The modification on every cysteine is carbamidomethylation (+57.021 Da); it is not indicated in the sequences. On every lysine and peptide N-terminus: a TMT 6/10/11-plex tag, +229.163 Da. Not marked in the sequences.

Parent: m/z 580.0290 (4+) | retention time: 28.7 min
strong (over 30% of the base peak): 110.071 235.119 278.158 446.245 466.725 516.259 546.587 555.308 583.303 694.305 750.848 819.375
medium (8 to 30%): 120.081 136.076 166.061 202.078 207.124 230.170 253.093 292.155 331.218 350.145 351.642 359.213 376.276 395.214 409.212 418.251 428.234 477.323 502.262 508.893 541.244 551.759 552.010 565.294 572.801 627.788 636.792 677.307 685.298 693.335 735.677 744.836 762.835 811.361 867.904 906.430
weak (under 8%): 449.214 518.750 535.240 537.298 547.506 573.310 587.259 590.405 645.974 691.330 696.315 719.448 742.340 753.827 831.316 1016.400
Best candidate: ESHPHDVIITQEAPNYSL plus a calcium ion in place of two protons (+37.947 Da), site not determined (confidence 90%)
Measured neutral mass: 2316.087 Da
Annotated peaks:
110.071: immonium H
136.076: immonium Y
207.124: int HP-28
230.170: cleaved tag
235.119: int HP
253.093: int HD
292.155: b3^2
331.218: a1
350.145: int PHD
359.213: b1
409.212: b5^2
418.251: a2
428.234: b2-18
446.245: b2
449.214: int PHDV
466.725: b6^2
516.259: b7^2
555.308: a3
565.294: b3-18
572.801: b8^2
583.303: b3
645.974: b15^3
819.375: y14^2
831.316: y7
867.904: y15^2

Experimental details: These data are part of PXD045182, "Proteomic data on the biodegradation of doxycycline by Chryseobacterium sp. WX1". Material from Chryseobacterium sp. P567 was analysed. The digestion used trypsin. Spectra were acquired by HCD fragmentation; the instrument was Orbitrap Exploris 480.